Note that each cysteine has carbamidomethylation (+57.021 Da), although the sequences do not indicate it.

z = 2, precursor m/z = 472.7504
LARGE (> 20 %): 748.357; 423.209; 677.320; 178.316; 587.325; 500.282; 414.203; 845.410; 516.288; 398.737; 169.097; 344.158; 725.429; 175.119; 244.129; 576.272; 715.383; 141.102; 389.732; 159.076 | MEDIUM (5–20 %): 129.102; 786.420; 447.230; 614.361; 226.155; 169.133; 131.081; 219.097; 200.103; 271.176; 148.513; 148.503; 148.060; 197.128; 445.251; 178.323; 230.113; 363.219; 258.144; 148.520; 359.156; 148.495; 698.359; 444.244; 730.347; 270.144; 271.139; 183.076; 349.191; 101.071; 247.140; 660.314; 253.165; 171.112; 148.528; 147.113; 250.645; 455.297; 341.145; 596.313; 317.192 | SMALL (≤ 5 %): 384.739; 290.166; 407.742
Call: SAAQAAQAAR
Assignment confidence: firm, 99%
Next best: -
Modifications: none | Calculated monoisotopic mass: 943.4835 Da | Precursor error: +2.9 ppm | Explained intensity: 19% | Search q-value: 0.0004 | Neutral mass: 943.486 Da
Interpreted peaks:
mz,ion
101.07,imm(Q)
131.08,a2
159.08,b2
175.12,y1
230.11,b3
317.19,y3
341.15,b4-NH3
445.25,y4
516.29,y5
587.33,y6
698.36,y7-NH3
715.38,y7
786.42,y8

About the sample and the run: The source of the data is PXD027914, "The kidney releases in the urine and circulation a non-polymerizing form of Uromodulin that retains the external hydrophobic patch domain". Sample conditions: organism: Homo sapiens; method: Orbitrap Fusion Lumos, trypsin digest, EThcD. Proteins were subjected to digestion with trypsin. Fragmentation type: HCD.